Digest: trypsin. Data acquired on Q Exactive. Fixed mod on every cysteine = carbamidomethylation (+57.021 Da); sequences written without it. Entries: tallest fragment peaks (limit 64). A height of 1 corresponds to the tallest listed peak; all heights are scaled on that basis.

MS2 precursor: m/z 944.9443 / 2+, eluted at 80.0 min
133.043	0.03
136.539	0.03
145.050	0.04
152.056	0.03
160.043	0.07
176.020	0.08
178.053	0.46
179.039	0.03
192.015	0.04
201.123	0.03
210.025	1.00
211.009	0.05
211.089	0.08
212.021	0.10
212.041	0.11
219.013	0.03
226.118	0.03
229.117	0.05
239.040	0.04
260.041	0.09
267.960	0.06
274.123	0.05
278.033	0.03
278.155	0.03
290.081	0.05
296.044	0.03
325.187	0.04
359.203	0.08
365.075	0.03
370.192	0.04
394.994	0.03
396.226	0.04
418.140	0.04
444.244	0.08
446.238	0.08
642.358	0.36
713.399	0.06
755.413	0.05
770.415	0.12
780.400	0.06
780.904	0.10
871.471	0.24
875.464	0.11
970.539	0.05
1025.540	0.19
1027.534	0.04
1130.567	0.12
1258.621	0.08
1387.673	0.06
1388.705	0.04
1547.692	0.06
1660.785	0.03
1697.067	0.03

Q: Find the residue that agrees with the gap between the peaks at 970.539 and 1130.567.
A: The peaks are 160.028 apart, matching cysteine (C) with carbamidomethylation with residue mass 160.031.

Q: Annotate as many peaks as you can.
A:
m/z 359.203: y3
m/z 446.238: y4
m/z 642.358: y6
m/z 713.399: y7
m/z 770.415: y8
m/z 871.471: y9
m/z 970.539: y10
m/z 1130.567: y11
m/z 1258.621: y12
m/z 1387.673: y13
m/z 1547.692: y14
m/z 1660.785: y15
m/z 229.117: b2
m/z 201.123: a2
m/z 226.118: int GAP
m/z 325.187: int GAPV
m/z 418.140: int CEQ
m/z 133.043: imm. C(cam)

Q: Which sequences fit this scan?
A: EVLCEQCVTGAPVSPSR (0.99)

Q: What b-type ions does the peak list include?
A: b2.

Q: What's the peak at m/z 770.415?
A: m/z 770.415 is due to y8, that is, the last 8 residues (GAPVSPSR), charge 1+.

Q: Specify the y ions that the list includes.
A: y3, y4, y6, y7, y8, y9, y10, y11, y12, y13, y14 and y15.

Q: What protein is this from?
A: Uncoordinated 115a, isoform B (Unc-115a, E1JIH3), residues 150 to 166 (other genes whose proteins hold it: 3).